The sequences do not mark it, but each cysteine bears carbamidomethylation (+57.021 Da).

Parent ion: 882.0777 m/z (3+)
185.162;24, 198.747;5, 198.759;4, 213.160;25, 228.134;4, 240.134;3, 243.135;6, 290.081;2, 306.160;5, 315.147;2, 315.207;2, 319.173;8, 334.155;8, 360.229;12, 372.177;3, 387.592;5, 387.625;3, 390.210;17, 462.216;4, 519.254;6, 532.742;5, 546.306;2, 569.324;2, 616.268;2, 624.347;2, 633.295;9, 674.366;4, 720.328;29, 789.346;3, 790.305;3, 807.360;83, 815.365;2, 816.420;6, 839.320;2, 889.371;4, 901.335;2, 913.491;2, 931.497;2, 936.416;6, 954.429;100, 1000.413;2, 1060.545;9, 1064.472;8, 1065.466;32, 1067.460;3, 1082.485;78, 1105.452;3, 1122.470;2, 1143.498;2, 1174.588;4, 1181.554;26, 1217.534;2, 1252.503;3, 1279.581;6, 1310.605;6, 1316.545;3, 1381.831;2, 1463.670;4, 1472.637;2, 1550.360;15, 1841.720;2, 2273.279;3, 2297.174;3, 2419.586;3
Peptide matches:
* VLFWQKEENCEVQFSSNEAGSR, 99%
Modifications: only the fixed ones | Precursor mass error: +3.4 ppm | Bonds covered: 17 of 21 | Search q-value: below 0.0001 | Protein match: Response regulator (FUT82_13040, A0A0B7GU24) | Location: 160-181 | Order not shown by the fragments: V1-L2, K6-E7, G20-R22
Annotation: 213.160: b2 | 228.134: int(VQ) | 290.081: int(CE) | 306.160: int(FW-CO) | 315.147: int(WQ) | 319.173: y3 | 334.155: int(FW) | 360.229: b3 | 390.210: y4 | 462.216: int(FWQ) | 519.254: y5 | 532.742: y10-H2O^2 | 546.306: b4 | 616.268: y6-NH3 | 633.295: y6 | 674.366: b5 | 720.328: y7 | 789.346: y8-H2O | 807.360: y8 | 913.491: b7-H2O | 931.497: b7 | 936.416: y9-H2O | 954.429: y9 | 1060.545: b8 | 1064.472: y10-H2O | 1065.466: y10-NH3 | 1082.485: y10 | 1174.588: b9 | 1181.554: y11 | 1310.605: y12 | 1463.670: b11

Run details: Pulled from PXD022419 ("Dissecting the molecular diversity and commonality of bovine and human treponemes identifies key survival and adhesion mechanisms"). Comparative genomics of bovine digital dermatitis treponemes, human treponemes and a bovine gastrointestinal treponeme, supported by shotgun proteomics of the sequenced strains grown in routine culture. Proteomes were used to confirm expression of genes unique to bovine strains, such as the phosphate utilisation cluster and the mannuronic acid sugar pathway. Sample conditions: organism: Treponema phagedenis; material: cell pellet. Proteins were proteolysed with trypsin. For these measurements the instrument was Q Exactive.